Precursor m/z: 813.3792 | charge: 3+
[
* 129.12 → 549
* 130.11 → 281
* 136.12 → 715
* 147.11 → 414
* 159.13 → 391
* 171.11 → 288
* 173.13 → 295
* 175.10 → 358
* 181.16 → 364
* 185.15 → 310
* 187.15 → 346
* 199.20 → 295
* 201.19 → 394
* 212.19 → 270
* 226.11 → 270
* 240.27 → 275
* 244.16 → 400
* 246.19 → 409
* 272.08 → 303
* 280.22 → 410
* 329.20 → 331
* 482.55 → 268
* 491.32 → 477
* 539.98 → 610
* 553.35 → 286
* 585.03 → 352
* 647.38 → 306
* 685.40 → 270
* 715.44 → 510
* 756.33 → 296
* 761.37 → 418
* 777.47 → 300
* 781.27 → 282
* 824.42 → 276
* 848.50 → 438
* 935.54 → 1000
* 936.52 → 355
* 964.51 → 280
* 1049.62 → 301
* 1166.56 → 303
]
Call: unassigned

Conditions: Species: Mus musculus. Recorded on Orbitrap Fusion Lumos. Low-resolution MS/MS; allow 0.5 m/z on fragment masses.